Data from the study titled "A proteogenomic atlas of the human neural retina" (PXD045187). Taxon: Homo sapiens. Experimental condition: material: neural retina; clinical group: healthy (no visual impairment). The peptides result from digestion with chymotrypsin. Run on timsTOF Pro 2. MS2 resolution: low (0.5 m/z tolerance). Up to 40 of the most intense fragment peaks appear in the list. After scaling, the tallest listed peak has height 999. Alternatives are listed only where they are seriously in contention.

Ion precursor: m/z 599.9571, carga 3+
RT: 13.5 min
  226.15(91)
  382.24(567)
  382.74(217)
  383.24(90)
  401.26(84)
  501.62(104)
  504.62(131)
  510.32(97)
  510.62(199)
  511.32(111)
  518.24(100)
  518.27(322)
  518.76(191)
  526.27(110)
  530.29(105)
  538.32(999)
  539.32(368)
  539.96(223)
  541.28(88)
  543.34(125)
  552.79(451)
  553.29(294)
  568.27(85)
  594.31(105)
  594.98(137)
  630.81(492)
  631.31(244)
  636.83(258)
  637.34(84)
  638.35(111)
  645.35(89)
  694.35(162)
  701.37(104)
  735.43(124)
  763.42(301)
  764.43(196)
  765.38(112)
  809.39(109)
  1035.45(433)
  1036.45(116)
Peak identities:
* 382.24 = b(6)++
* 401.26 = b(3)
* 510.62 = y(13)+++ or b(13)+++
* 518.27 = y(9)++
* 526.27 = y(4)
* 538.32 = b(4)
* 539.32 = b(4) 13C
* 539.96 = b(14)+++
* 552.79 = b(9)++
* 594.31 = p-H2O+++
* 630.81 = y(11)++
* 636.83 = b(11)++
* 694.35 = y(6)
* 735.43 = a(6)
* 763.42 = b(6)
* 809.39 = y(7)
* 1035.45 = y(9)
* 1036.45 = y(9) 13C
Peptide matches:
* RLMHPQPEDPAKESY (99%)
Modifications: none; Elemental formula: C78H120N22O25S; Theoretical neutral mass: 1796.8516 Da; Intensity explained: 65%; Bond coverage: 7 of 14; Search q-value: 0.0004